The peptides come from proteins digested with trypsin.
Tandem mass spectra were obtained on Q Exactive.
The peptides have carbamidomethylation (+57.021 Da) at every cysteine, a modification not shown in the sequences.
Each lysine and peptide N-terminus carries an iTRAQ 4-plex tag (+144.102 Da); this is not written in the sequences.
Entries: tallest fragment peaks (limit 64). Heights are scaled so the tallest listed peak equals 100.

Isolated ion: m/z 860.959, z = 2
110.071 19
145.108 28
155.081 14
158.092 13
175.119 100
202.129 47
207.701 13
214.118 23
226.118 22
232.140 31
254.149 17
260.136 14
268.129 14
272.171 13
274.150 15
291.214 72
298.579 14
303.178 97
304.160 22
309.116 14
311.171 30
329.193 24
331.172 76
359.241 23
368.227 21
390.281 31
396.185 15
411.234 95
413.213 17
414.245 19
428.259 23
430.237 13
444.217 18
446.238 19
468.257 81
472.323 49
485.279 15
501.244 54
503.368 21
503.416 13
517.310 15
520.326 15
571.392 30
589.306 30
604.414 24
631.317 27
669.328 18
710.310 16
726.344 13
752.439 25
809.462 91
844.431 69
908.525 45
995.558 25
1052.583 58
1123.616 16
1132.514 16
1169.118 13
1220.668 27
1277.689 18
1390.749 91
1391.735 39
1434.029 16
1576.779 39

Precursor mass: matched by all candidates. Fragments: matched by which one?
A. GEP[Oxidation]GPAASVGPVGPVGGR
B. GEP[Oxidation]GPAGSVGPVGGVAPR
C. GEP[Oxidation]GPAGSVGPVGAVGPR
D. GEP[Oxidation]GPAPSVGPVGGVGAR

Answer: C

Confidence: strong, 90%
Identified fragments:
145.108 intact tag
155.081 int(GP)
158.092 y1-NH3
175.119 y1
202.129 b1
226.118 int(GPA)
254.149 int(VGP)
268.129 int(P[Oxidation]GP)
272.171 y2
303.178 a2
311.171 int(GPVG)
329.193 y3
331.172 b2
396.185 int(P[Oxidation]GPAG)
411.234 y4-NH3
428.259 y4
444.217 b3
501.244 b4
669.328 b6
726.344 b7
752.439 y8
809.462 y9
908.525 y10
995.558 y11
1052.583 y12
1123.616 y13
1220.668 y14
1277.689 y15
1390.749 y16